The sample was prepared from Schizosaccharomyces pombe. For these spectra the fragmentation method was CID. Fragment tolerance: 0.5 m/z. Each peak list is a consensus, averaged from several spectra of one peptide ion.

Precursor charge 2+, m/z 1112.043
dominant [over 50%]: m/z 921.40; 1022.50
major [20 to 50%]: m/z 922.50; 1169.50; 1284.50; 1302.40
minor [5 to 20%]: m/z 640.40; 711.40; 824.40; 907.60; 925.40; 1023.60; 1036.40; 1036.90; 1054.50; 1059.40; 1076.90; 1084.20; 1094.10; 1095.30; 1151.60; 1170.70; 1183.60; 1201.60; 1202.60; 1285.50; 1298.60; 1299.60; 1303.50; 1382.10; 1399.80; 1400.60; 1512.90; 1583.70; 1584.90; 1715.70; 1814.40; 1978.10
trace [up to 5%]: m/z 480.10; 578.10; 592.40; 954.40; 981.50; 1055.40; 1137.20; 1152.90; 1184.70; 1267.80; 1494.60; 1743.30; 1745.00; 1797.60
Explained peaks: y4 = 480.10, b5-H2O = 578.10, y5 = 640.40, y6 or b6 = 711.40, y7 or b7 = 824.40, y8 = 921.40, y8 M+1 = 922.50, b8 = 925.40, y9 = 1022.50, y9 M+1 = 1023.60, b9-H2O = 1036.40, b9 = 1054.50, b9 M+1 = 1055.40, y10-H2O = 1151.60, y10 = 1169.50, y10 M+1 = 1170.70, b10-H2O = 1183.60, b10-H2O M+1 = 1184.70, b10 = 1201.60, b10 M+1 = 1202.60, b11-H2O = 1284.50, b11-H2O M+1 = 1285.50, y11 = 1298.60, y11 M+1 = 1299.60, b11 = 1302.40, b11 M+1 = 1303.50, y12 or b12 = 1399.80, b14 = 1583.70, a15 = 1715.70, b17 = 1978.10
Suggested sequence: VYFVSDITEFTPLAC[Carbamidomethyl]AYAR [near certain]
Molecular formula: C103H151N23O30S
Explained intensity: 80%
Backbone bonds with an ion: 7 of 18
Protein: Bifunctional purine biosynthesis protein ade10 (ade10, O74928)
Protein positions: 279-297
Stretches of unproven order: V1-T8, P12-A14, A16-Y17, A18-R19